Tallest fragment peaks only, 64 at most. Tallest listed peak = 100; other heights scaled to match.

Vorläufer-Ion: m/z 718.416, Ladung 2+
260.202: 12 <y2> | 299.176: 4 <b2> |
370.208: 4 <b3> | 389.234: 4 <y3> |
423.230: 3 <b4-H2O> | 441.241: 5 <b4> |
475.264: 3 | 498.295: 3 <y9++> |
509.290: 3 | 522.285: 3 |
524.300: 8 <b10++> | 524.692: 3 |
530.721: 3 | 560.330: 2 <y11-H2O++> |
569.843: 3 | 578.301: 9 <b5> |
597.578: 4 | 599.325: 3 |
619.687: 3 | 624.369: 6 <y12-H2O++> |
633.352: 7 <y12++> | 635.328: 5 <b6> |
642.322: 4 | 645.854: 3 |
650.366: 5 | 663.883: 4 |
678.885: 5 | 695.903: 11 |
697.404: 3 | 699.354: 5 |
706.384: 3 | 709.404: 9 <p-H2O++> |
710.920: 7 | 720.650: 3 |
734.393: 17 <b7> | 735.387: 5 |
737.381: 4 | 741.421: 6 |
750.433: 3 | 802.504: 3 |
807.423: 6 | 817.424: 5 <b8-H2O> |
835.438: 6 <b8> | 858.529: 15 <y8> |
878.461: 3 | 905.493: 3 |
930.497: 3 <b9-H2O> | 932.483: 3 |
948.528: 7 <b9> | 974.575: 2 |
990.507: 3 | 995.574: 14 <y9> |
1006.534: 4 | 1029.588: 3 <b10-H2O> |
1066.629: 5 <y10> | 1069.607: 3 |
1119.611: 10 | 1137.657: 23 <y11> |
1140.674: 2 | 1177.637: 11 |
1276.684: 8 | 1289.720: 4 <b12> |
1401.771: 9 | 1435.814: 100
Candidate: [Carbamidomethyl]-LQAAHGVTIVELK (85%)
Chemical formula: C64H110N18O19; Monoisotopic mass: 1434.8195 Da; Cleavages seen: 12 of 12; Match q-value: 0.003; Stretches of unproven order: none

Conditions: The digesting enzyme was trypsin. Instrument | timsTOF Pro.